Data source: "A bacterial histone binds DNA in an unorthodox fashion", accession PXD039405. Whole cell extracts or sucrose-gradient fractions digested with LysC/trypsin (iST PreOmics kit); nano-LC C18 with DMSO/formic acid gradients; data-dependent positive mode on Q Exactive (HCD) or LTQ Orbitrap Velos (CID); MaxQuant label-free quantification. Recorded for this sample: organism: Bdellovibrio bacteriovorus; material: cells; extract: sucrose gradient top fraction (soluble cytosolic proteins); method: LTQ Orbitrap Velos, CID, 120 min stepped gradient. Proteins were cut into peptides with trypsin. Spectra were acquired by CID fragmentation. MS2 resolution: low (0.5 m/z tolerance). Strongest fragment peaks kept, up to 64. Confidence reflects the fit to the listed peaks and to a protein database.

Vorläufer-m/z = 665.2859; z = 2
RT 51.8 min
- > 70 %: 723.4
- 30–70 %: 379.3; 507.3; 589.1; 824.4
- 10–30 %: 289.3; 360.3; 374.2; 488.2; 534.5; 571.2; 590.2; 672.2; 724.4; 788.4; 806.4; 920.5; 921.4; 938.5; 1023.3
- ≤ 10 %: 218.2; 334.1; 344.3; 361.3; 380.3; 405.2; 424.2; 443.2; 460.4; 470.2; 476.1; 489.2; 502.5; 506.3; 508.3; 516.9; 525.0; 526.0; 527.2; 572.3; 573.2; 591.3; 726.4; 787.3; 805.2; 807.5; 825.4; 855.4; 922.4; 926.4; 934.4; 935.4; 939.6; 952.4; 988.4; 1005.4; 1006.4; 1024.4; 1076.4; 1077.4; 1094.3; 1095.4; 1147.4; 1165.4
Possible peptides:
1) EDM(ox)NTTDFAAAK (99%)
Calculated monoisotopic mass: 1328.5554 Da | Mass error: +1.4 ppm | Matched intensity: 62% | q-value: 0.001 | Precursor neutral mass: 1328.557 Da | Order not fixed by the main ion series: E1-M3, T6-D7, A11-K12
Peaks accounted for: 723.4 is y7, 589.1 is b5-H2O, 507.3 is y5, 824.4 is y8, 374.2 is b3-H2O, 938.5 is y9, 534.5 is y10-H2O^2, 724.4 is y7 13C, 289.3 is y3, 360.3 is y4, 920.5 is y9-H2O, 806.4 is y8-H2O, 488.2 is b4-H2O, 1023.3 is b9-H2O, 825.4 is y8 13C, 218.2 is y2, 805.2 is b7-H2O, 1094.3 is b10-H2O, 939.6 is y9 13C, 952.4 is b8-H2O, 807.5 is y8-H2O 13C, 361.3 is y4 13C, 508.3 is y5 13C